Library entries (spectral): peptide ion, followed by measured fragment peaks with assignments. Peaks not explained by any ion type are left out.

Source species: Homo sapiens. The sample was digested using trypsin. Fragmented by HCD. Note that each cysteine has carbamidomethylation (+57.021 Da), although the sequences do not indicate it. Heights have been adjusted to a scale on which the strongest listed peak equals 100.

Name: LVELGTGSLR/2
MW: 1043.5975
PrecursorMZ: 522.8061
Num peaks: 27
131.082 1 int GT-CO
158.093 2 y1-NH3
159.076 2 int GT
175.119 17 y1
185.165 100 a2
201.124 3 int SL
213.160 46 b2
215.139 6 int EL-CO
225.124 3 int EL-H2O
229.119 7 int VE
243.135 2 int EL
271.180 1 y2-NH3
288.201 1 y2
314.207 1 a3
342.203 16 b3
375.236 2 y3
414.248 2 y4-H2O
415.229 1 y4-NH3
432.258 18 y4
533.306 8 y5
572.315 3 y6-H2O
590.327 66 y6
685.398 3 y7-H2O
703.410 41 y7
814.440 12 y8-H2O
832.453 68 y8
931.512 2 y9
Certainty: almost certain